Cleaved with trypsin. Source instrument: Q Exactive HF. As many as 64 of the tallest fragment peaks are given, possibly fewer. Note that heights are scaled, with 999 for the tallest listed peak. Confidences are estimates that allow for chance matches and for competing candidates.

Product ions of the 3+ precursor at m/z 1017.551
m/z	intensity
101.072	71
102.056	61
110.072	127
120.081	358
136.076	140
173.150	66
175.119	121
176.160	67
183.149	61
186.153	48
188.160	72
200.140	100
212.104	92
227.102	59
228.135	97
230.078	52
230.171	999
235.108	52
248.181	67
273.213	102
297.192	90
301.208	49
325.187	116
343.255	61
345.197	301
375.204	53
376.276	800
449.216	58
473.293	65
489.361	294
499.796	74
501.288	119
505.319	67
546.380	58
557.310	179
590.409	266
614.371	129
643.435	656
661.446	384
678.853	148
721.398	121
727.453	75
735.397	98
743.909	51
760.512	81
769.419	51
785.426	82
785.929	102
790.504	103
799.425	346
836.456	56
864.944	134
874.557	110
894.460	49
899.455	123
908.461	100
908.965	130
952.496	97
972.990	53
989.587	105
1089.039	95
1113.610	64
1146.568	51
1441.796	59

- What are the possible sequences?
  (tmt)-DGVLLRDDENLQMSFVDNVATLK(tmt)
Estimated confidence: very high

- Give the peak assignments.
  101.072 -> imm(Q), 102.056 -> imm(E), 120.081 -> imm(F), 200.140 -> int NL-CO, 228.135 -> int NL, 230.078 -> int DN, 230.171 -> intact tag, 235.108 -> int SF, 345.197 -> b1, 376.276 -> y1, 473.293 -> a3, 489.361 -> y2, 499.796 -> b7²⁺, 501.288 -> b3, 557.310 -> b8²⁺, 590.409 -> y3, 614.371 -> b4, 643.435 -> y4-H2O, 661.446 -> y4, 678.853 -> b10²⁺, 727.453 -> b5, 735.397 -> b11²⁺, 760.512 -> y5, 799.425 -> b12²⁺, 864.944 -> b13²⁺, 874.557 -> y6, 899.455 -> b14-H2O²⁺, 908.461 -> b14²⁺, 908.965 -> b14²⁺ isotope, 972.990 -> b15-H2O²⁺, 989.587 -> y7, 1089.039 -> b17²⁺, 1113.610 -> b8

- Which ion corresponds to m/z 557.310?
  The ion observed at m/z 557.310 is b8²⁺. It represents the first 8 residues (DGVLLRDD), charge 2+.

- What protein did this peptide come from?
  Titin (Ttn, A2ASS6), residues 7099 to 7121.